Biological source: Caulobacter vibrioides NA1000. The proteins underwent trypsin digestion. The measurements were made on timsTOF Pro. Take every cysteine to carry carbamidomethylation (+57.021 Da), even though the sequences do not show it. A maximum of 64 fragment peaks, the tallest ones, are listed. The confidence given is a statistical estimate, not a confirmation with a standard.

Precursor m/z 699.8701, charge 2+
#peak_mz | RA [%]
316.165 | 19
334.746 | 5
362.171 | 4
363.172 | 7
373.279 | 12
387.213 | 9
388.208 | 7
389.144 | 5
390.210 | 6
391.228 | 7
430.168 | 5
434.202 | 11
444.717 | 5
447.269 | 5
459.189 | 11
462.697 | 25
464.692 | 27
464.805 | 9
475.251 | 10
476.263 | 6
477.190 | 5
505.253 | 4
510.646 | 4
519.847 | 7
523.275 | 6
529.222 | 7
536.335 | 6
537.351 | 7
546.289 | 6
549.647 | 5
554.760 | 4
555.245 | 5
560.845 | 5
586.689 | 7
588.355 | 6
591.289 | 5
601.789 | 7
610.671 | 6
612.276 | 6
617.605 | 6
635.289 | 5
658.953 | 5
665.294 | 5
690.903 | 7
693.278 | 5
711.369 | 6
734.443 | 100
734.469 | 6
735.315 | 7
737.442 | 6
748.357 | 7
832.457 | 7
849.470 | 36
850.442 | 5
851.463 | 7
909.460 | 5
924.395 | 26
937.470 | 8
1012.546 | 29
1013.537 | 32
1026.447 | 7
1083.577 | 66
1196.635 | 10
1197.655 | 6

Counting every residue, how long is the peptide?
12 residues in total.

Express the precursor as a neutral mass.
It is 1397.726 Da, since (m/z − 1.00728) × 2 gives that value.

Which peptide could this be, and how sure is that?
AMLAYDPTYLLK
Assignment confidence: almost certain, 99%

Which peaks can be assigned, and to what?
b3	316.165
int. PTY	362.171
y3	373.279
b4	387.213
int. PTYL	475.251
y4	536.335
b6	665.294
y6	734.443
y7-NH3	832.457
y7	849.470
y8	1012.546
b9	1026.447
y9	1083.577
y10	1196.635